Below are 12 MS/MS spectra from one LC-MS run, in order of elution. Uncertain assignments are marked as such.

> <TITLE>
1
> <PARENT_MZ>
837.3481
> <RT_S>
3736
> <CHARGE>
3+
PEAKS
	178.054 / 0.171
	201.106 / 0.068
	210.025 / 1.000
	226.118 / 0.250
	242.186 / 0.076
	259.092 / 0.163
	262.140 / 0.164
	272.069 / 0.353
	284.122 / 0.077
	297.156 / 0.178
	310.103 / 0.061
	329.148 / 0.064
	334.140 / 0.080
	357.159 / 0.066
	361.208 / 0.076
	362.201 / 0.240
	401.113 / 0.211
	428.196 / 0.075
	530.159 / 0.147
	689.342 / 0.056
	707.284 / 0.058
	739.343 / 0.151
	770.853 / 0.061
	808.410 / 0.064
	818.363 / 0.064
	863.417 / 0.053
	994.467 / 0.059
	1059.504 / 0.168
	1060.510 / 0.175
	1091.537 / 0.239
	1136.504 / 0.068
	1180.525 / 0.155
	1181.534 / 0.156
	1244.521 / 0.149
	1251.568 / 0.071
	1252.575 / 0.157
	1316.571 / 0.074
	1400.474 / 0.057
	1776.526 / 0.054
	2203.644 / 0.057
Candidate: EC[Carbamidomethyl]EEYC[Carbamidomethyl]GVM[Oxidation]KDPGEGEFLKTN isolated at M+2
How sure: 0.60
Alternatives: something unlisted, 0.40
Measured neutral mass: 2509.022 Da (M+2 peak)
Matched peaks:
* 272.069 = b2-H2O
* 284.122 = internal PGE
* 334.140 = internal GEF
* 362.201 = y3
* 401.113 = b3-H2O
* 530.159 = b4-H2O
* 808.410 = y7
* 994.467 = y9
* 1091.537 = y10
* 1400.474 = b11-NH3

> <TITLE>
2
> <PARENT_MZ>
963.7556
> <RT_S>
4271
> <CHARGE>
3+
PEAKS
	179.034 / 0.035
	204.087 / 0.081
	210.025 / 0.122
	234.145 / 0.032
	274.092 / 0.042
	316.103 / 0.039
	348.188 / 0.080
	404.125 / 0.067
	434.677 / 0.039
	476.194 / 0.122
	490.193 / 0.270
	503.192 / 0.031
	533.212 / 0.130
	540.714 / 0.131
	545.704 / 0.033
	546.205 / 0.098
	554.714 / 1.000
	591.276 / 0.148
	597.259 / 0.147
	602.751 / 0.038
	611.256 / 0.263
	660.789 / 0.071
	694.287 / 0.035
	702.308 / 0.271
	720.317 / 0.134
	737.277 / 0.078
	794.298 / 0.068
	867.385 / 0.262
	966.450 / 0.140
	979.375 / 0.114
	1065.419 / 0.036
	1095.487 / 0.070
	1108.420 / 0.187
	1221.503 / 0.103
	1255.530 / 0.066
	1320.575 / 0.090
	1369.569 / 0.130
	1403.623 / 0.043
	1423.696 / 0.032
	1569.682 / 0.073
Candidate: [Carbamyl]-GSHSHGMGGQEIVTVNC[Carbamidomethyl]EVFENENSK
How sure: 0.80
Alternatives: something unlisted, 0.20
Measured neutral mass: 2888.245 Da
Matched peaks:
* 234.145 = y2
* 348.188 = y3
* 404.125 = internal NC[Carbamidomethyl]E
* 490.193 = b10++
* 503.192 = internal VNC[Carbamidomethyl]E
* 545.704 = b11-H2O++
* 546.205 = b11-NH3++
* 554.714 = b11++
* 591.276 = y5
* 611.256 = b12++
* 660.789 = b13++
* 702.308 = y6-H2O
* 720.317 = y6
* 737.277 = b7
* 794.298 = b8
* 867.385 = y7
* 966.450 = y8
* 979.375 = b10
* 1095.487 = y9
* 1108.420 = b11
* 1221.503 = b12
* 1255.530 = y10
* 1320.575 = b13
* 1369.569 = y11
* 1403.623 = b14-H2O
* 1569.682 = y13

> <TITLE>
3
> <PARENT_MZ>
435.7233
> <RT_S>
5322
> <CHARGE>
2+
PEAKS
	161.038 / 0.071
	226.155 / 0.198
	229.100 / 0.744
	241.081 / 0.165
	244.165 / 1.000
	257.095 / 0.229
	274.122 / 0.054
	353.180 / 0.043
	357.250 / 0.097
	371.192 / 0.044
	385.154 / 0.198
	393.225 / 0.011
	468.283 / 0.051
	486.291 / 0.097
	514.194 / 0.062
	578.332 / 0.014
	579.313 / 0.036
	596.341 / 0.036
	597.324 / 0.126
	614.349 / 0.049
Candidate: C[Carbamidomethyl]LQ[Ammonia-loss]EIPK
How sure: 0.65
Alternatives: something unlisted, 0.35
Measured neutral mass: 869.432 Da
Matched peaks:
* 226.155 = y2-H2O
* 241.081 = internal Q[Ammonia-loss]E
* 244.165 = y2
* 274.122 = b2
* 357.250 = y3
* 385.154 = b3
* 468.283 = y4-H2O
* 486.291 = y4
* 514.194 = b4
* 579.313 = y5-H2O
* 597.324 = y5

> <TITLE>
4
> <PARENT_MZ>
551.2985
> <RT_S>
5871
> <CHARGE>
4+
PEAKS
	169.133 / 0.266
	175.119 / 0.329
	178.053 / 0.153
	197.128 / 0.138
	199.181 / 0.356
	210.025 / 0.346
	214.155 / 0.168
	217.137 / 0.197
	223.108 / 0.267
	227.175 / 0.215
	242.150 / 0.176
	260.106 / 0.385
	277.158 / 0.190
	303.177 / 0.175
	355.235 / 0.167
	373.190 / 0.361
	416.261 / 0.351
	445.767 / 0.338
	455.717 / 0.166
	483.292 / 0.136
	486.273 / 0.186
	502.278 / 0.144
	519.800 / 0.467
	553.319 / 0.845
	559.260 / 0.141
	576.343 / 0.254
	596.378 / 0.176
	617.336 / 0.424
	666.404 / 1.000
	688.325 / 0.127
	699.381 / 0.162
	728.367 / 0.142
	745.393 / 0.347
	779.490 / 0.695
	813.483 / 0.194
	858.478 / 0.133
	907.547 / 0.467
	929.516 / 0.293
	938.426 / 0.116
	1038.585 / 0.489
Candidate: KKDSNN[Deamidated]SYLIMQILHLQR
How sure: 0.55
Alternatives: KKDSN[Deamidated]NSYLIMQILHLQR, 0.35
Protein's organism: Salmo salar
Measured neutral mass: 2201.165 Da
Matched peaks, taking the likeliest candidate:
* 175.119 = y1
* 199.181 = internal LI-CO
* 214.155 = internal QI-CO
* 227.175 = internal LI
* 242.150 = internal QI
* 260.106 = internal MQ
* 303.177 = y2
* 355.235 = internal QIL
* 373.190 = internal IMQ
* 416.261 = y3
* 445.767 = y7-NH3++
* 486.273 = internal LIMQ
* 519.800 = y8++
* 553.319 = y4
* 576.343 = y9++
* 666.404 = y5
* 688.325 = b6
* 779.490 = y6
* 907.547 = y7
* 938.426 = b8
* 1038.585 = y8

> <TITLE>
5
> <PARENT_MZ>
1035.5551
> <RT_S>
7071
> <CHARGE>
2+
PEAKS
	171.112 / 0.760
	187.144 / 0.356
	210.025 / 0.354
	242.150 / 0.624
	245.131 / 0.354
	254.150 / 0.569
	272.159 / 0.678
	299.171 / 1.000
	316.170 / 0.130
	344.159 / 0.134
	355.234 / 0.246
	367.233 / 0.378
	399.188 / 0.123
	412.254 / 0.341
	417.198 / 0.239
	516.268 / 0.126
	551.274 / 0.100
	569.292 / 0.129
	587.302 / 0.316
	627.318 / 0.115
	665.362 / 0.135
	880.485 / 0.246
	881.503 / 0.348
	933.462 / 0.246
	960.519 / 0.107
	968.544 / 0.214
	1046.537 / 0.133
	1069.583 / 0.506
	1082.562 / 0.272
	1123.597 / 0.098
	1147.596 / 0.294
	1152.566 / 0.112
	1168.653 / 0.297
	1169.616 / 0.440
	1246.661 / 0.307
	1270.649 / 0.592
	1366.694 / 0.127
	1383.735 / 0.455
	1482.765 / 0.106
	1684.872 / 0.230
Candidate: AVTISDVITSMASKYNGLAK isolated at M+1
How sure: 0.99
Alternatives: -
Explained intensity: 52%
Bonds covered: 10 of 19
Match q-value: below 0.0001
Measured neutral mass: 2069.096 Da (M+1 peak)
Matched peaks:
* 171.112 = b2
* 242.150 = internal GLA
* 254.150 = b3-H2O
* 272.159 = b3
* 367.233 = b4-H2O
* 417.198 = internal TISD
* 569.292 = b6-H2O
* 587.302 = b6
* 627.318 = y12-NH3++
* 665.362 = y6
* 880.485 = y8
* 1082.562 = y10
* 1152.566 = y11-NH3
* 1169.616 = y11
* 1270.649 = y12
* 1366.694 = y13-NH3
* 1383.735 = y13
* 1684.872 = y16

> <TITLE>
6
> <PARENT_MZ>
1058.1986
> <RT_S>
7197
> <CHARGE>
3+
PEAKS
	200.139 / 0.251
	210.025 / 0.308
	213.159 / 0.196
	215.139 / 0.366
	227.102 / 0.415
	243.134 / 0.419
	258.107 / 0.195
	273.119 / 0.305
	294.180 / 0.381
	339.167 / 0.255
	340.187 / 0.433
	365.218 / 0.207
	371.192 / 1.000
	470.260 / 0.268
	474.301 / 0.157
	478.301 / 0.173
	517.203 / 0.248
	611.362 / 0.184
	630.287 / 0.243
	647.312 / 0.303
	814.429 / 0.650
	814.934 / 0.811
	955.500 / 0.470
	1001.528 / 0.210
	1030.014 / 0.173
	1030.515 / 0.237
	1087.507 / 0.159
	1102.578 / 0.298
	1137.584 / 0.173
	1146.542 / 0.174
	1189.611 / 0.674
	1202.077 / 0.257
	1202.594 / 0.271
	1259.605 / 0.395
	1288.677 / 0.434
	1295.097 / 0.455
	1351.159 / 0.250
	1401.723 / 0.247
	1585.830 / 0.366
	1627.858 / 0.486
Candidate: LEQVLADLDDFSYGERENVGTNLNLAFK isolated at M+2
How sure: 0.60
Alternatives: LEQVLADLDDFSYGEREN[Deamidated]VGTNLNLAFK isolated at M+1, 0.10; LEQVLADLDDFSYGERENVGTNLN[Deamidated]LAFK isolated at M+1, 0.10; LEQVLADLDDFSYGERENVGTN[Deamidated]LNLAFK isolated at M+1, 0.10
Protein's organism: Salmo salar
Measured neutral mass: 3171.574 Da (M+2 peak)
Matched peaks, taking the likeliest candidate:
* 215.139 = a2
* 243.134 = b2
* 273.119 = internal GTN
* 294.180 = y2
* 365.218 = y3
* 371.192 = b3
* 470.260 = b4
* 478.301 = y4
* 1030.014 = y18++
* 1030.515 = y18++ M+1
* 1259.605 = b11
* 1351.159 = y24++

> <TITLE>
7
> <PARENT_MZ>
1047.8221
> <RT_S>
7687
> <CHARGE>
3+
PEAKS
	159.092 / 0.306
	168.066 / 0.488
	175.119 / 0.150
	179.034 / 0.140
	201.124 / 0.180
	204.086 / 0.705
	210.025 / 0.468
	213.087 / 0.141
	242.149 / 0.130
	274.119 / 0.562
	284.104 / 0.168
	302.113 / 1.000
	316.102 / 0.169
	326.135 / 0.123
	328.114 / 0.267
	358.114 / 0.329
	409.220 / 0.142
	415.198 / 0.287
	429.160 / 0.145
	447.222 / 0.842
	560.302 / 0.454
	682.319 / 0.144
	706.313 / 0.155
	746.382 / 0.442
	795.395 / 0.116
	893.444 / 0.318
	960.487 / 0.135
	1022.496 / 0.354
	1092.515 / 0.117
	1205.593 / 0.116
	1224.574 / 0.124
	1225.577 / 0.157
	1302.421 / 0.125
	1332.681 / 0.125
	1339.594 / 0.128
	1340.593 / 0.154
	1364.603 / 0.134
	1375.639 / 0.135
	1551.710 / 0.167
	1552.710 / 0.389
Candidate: DWIQYKEGFGYLSPDDTTEFWLGNEK isolated at M+3
How sure: 0.90
Alternatives: -
Explained intensity: 64%
Bonds covered: 11 of 25
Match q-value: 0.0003
Protein's organism: Salmo salar
Measured neutral mass: 3140.444 Da (M+3 peak)
Matched peaks:
* 159.092 = immonium W
* 201.124 = internal LS
* 213.087 = internal PD
* 242.149 = internal IQ
* 274.119 = a2
* 284.104 = b2-H2O
* 302.113 = b2
* 328.114 = internal PDD
* 415.198 = b3
* 429.160 = internal PDDT
* 447.222 = y4
* 560.302 = y5
* 706.313 = b5
* 746.382 = y6
* 893.444 = y7
* 1022.496 = y8
* 1224.574 = b10
* 1225.577 = b10 M+1
* 1339.594 = y11
* 1340.593 = y11 M+1
* 1551.710 = y13
* 1552.710 = y13 M+1

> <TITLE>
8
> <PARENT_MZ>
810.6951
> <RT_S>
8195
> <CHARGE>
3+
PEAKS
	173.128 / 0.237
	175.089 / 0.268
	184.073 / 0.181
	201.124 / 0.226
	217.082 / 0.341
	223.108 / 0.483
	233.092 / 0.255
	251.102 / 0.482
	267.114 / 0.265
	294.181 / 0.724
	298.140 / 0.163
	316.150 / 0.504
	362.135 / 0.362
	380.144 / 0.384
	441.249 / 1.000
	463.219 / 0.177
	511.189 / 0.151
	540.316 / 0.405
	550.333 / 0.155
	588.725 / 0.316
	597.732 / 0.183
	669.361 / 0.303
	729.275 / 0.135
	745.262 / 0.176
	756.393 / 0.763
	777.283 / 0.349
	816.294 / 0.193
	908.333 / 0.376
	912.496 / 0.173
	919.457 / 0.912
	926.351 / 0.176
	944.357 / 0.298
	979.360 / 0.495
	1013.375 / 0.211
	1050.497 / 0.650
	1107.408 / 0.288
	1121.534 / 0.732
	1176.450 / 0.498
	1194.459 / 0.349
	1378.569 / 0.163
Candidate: YSEMEHMAQSLAMYSEVFFK isolated at M+2
How sure: 0.99
Alternatives: -
Explained intensity: 83%
Bonds covered: 15 of 19
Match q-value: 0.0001
Protein's organism: Salmo salar
Measured neutral mass: 2429.063 Da (M+2 peak)
Matched peaks:
* 173.128 = internal SL-CO
* 201.124 = internal SL
* 217.082 = internal SE
* 223.108 = a2
* 233.092 = b2-H2O
* 251.102 = b2
* 294.181 = y2
* 298.140 = internal SEV-H2O
* 316.150 = internal SEV
* 362.135 = b3-H2O
* 380.144 = b3
* 441.249 = y3
* 463.219 = internal SEVF
* 511.189 = b4
* 540.316 = y4
* 588.725 = b10-H2O++
* 597.732 = b10++
* 669.361 = y5
* 756.393 = y6
* 777.283 = b6
* 908.333 = b7
* 919.457 = y7
* 979.360 = b8
* 1050.497 = y8
* 1121.534 = y9
* 1176.450 = b10-H2O
* 1194.459 = b10
* 1378.569 = b12

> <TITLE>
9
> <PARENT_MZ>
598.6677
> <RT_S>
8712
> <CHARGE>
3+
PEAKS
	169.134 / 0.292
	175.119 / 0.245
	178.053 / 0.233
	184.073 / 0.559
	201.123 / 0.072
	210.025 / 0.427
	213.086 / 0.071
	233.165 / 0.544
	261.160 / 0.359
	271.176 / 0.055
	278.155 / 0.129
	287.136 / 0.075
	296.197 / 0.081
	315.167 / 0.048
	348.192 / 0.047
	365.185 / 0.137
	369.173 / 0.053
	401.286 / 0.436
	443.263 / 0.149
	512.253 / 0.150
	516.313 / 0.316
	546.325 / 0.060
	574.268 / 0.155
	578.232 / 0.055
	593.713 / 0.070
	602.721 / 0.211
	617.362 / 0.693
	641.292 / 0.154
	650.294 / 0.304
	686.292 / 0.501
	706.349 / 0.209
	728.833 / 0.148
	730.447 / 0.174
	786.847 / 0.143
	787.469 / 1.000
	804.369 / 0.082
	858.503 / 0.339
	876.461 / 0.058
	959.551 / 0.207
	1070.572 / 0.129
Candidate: IFLSLMETAGLTDLLR isolated at M+1
How sure: 0.99
Alternatives: -
Explained intensity: 52%
Bonds covered: 9 of 15
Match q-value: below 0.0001
Protein's organism: Salmo salar
Measured neutral mass: 1792.981 Da (M+1 peak)
Matched peaks:
* 175.119 = y1
* 201.123 = internal LS
* 233.165 = a2
* 261.160 = b2
* 271.176 = y2-NH3
* 348.192 = internal FLS
* 401.286 = y3
* 443.263 = b4-H2O
* 516.313 = y4
* 617.362 = y5
* 730.447 = y6
* 787.469 = y7
* 858.503 = y8
* 959.551 = y9
* 1070.572 = y10-H2O

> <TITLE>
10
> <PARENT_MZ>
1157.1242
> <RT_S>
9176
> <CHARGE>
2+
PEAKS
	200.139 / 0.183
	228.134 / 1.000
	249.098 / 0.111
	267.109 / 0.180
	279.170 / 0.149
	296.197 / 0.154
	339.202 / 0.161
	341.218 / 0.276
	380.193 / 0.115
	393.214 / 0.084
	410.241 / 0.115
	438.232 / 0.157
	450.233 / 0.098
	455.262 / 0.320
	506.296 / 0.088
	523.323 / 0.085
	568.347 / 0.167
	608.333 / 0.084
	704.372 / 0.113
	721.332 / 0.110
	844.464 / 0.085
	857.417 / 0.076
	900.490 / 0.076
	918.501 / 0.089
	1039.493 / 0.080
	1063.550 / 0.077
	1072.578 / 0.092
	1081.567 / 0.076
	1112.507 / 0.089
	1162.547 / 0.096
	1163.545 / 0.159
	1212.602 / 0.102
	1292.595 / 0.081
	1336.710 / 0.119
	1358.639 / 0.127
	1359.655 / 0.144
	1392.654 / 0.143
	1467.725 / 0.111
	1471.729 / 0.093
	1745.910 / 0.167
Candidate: INLNLGPTPIQIHDLTYMFL
How sure: 0.90
Alternatives: -
Mass error: +4.3 ppm
Explained intensity: 45%
Bonds covered: 6 of 19
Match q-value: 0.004
Measured neutral mass: 2312.234 Da
Matched peaks:
* 200.139 = a2
* 228.134 = b2
* 279.170 = y2
* 339.202 = internal PIQ
* 341.218 = b3
* 438.232 = b4-NH3
* 455.262 = b4
* 568.347 = b5
* 704.372 = internal PIQIHD
* 1039.493 = y8

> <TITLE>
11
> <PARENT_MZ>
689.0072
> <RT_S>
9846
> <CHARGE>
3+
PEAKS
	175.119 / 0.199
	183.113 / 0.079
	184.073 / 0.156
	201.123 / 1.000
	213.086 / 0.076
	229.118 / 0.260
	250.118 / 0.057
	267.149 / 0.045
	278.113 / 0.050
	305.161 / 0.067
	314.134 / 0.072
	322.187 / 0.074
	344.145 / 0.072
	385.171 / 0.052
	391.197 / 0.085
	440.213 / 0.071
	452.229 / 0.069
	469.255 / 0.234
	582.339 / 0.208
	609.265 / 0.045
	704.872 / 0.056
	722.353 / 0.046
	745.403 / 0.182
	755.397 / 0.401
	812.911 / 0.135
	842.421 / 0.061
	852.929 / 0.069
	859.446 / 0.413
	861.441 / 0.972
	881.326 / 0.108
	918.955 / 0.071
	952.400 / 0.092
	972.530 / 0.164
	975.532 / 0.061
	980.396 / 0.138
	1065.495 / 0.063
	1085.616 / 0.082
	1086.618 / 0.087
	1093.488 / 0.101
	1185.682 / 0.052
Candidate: none found
Measured neutral mass: 2064.000 Da

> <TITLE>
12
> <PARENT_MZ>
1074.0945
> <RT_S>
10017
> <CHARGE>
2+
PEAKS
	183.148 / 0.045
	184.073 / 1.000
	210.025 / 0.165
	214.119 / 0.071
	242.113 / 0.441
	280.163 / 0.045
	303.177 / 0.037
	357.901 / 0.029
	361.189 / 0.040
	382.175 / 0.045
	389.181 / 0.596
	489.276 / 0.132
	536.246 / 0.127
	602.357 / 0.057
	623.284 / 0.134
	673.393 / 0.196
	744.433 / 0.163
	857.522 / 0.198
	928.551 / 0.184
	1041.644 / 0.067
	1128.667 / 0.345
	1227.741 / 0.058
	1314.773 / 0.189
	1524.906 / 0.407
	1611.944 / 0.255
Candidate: [Formyl]-NVFFSPLSVSLALAALSVGAR
How sure: 0.90
Alternatives: -
Mass error: -2.0 ppm
Explained intensity: 74%
Bonds covered: 15 of 20
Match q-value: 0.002
Protein's organism: Salmo salar
Measured neutral mass: 2146.174 Da
Matched peaks:
* 214.119 = a2
* 242.113 = b2
* 303.177 = y3
* 361.189 = a3
* 382.175 = internal FFS
* 389.181 = b3
* 489.276 = y5
* 536.246 = b4
* 602.357 = y6
* 623.284 = b5
* 673.393 = y7
* 744.433 = y8
* 857.522 = y9
* 928.551 = y10
* 1041.644 = y11
* 1128.667 = y12
* 1227.741 = y13
* 1314.773 = y14
* 1524.906 = y16
* 1611.944 = y17

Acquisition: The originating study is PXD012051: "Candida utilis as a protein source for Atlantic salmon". The analysed material came from Salmo salar. The sample: material: blood plasma. Proteolysis: trypsin. Note that the instrument was Q Exactive.